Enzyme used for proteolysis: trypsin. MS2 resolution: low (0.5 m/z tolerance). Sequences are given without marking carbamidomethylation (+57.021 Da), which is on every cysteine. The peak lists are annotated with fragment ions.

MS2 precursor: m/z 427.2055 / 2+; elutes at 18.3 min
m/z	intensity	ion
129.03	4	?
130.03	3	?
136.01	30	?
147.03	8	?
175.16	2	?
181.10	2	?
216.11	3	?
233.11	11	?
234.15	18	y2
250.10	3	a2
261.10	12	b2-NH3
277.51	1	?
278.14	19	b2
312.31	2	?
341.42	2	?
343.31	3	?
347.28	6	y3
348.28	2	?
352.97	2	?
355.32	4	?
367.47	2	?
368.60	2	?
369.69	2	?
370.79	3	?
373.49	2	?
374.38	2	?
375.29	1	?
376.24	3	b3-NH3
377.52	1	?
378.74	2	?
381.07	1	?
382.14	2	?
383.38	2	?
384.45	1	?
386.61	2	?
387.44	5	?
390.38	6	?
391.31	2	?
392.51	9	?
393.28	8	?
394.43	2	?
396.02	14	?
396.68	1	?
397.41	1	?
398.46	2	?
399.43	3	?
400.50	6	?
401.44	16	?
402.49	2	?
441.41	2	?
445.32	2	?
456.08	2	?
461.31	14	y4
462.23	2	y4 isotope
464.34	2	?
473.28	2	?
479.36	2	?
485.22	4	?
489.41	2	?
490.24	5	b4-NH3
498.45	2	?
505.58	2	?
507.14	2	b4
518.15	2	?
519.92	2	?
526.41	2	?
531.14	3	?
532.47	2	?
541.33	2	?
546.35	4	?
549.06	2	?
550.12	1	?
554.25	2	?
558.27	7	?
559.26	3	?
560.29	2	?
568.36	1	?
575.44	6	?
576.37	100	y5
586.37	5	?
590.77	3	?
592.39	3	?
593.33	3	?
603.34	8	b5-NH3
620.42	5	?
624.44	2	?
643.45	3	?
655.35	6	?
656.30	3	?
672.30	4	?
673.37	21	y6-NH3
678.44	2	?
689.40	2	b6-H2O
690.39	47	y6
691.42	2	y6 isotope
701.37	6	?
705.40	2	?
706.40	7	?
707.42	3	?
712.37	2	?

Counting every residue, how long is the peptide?
The peptide is 7 residues long.

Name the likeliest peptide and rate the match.
YNDNLSK
Match confidence: 0.99

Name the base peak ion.
At m/z 576.37: y5, corresponding to the last 5 residues (DNLSK), charge 1+.

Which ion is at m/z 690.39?
The peak at m/z 690.39 is the ion y6, which here means the last 6 residues (NDNLSK), charge 1+.

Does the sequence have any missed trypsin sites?
It has none.

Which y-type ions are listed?
y2, y3, y4, y5 and y6.